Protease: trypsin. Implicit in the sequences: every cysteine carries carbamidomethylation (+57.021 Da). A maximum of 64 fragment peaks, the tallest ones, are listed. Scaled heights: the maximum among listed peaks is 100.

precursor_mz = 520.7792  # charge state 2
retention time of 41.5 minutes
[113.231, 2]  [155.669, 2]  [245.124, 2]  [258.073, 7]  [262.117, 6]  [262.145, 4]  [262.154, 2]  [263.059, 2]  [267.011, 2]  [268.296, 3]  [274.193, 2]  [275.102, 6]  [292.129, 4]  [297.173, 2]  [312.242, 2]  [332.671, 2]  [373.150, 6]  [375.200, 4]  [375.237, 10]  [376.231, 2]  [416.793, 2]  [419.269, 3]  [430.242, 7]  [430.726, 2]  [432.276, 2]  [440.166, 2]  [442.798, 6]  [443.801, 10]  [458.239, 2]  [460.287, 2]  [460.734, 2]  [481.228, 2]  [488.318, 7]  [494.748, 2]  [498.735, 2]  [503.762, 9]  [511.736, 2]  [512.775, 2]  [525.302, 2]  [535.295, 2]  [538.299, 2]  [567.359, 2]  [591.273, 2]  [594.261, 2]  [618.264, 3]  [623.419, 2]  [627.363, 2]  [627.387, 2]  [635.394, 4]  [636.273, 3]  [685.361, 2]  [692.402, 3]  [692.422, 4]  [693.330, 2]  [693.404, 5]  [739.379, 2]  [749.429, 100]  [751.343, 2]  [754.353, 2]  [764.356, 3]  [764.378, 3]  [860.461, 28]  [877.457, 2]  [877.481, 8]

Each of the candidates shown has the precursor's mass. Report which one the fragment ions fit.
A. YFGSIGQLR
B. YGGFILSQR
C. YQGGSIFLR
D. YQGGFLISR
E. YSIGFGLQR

It's D: YQGGFLISR.

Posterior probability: 0.99
Interpreted peaks:
ion	m/z
y2 +SR	262.154
y3 +I	375.237
y4 +L	488.318
y5 +F	635.394
y6 +G	692.402
y7 +G	749.429
y8 +Q	877.481
b2 +YQ	292.129
y2-NH3	245.124
y8-NH3	860.461
y8-H2O^2	430.242
y8-NH3^2	430.726
b2-NH3	275.102
int(GGF)	262.117
int(GGFL)	375.200